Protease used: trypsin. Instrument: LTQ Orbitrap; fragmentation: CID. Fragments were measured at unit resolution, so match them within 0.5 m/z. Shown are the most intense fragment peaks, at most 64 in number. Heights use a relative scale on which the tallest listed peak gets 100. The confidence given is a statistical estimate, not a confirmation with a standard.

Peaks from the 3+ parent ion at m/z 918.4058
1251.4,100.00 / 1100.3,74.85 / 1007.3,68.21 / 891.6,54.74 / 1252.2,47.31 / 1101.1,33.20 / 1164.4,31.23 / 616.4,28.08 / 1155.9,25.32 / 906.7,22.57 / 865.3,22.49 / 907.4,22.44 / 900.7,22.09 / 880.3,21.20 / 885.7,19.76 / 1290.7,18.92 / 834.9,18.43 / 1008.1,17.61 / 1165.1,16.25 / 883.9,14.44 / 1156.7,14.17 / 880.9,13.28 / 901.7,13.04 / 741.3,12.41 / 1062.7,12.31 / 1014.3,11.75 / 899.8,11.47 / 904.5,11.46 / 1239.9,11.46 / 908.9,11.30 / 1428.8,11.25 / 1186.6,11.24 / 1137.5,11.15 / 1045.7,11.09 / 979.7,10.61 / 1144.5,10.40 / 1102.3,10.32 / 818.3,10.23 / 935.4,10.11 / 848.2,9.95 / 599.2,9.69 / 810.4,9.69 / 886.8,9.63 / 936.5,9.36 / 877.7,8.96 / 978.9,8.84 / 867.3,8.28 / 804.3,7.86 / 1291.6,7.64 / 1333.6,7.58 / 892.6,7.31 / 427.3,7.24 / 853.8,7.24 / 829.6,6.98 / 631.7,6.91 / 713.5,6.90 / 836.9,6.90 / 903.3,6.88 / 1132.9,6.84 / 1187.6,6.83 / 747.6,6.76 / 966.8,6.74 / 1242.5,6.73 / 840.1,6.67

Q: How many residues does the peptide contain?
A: A total of 22 residues.

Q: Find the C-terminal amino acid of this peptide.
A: Arginine [R].

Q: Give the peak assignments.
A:
427.3,b3
616.4,y5
741.3,b5
877.7,y14-H2O 2+
880.3,y21 3+
904.5,y7
935.4,y15 2+
978.9,y16 2+
1007.3,y17 2+
1100.3,y18 2+
1164.4,y19 2+
1239.9,b20 2+
1251.4,y20 2+
1428.8,b12

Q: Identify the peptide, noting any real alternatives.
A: DHC[Propionamide]QWGSPFSVIEYEC[Carbamidomethyl]KPNETR (fairly confident)

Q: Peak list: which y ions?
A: y5, y7, y15, y16, y17, y18, y19, y20 and y21.

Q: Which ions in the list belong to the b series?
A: b3, b5, b12 and b20.